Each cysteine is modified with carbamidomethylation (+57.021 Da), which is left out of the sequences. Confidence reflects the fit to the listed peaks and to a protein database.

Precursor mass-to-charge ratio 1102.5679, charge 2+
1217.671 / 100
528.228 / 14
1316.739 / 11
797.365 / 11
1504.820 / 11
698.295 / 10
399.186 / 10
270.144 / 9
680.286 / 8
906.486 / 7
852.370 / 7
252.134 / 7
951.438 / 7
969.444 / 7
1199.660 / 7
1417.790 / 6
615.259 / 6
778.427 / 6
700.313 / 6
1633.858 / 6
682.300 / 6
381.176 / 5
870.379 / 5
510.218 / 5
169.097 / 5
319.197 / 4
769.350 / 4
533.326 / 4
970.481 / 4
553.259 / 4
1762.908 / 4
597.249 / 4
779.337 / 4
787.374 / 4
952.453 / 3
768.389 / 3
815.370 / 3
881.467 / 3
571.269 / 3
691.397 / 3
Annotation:
319.197 y3
533.326 y5
691.397 y7
778.427 y8
906.486 y9
1217.671 y12
1316.739 y13
1417.790 y14
1504.820 y15
1633.858 y16
1762.908 y17
270.144 b3
571.269 b6
700.313 b7
1199.660 y12-H2O
252.134 b3-H2O
553.259 b6-H2O
682.300 b7-H2O
870.379 b9-H2O
969.444 b10-H2O
169.097 internal-PA
399.186 internal-PATE
528.228 internal-PATEE
615.259 internal-PATEES
Assignment: ATPATEESTVPTIQSSATLATK
Posterior probability: 0.98
Next best: none close
Modified residues: none
Chemical formula: C93H158N24O37
Monoisotopic mass: 2203.1220 Da
Precursor error: -0.3 ppm
Bonds covered: 12 of 21
Protein: CaM kinase-like vesicle-associated protein (CAMKV, H9FZN0)
Protein's organism: Macaca mulatta
Precursor neutral mass: 2203.121 Da
Order not fixed by the main ion series: A1-P3, A4-T5, P11-I13, S16-A17, T18-L19, A20-K22

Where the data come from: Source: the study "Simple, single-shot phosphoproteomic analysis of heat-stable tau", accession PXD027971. The study's record names Macaca mulatta and Rattus norvegicus. Recorded for this sample: material: dorsolateral prefrontal cortex; time: 19.5 years of age; age group: aged, low tau phosphorylation; extract: heat-stable fraction, total lysate (unenriched). The digesting enzyme was trypsin. The instrument was Q Exactive.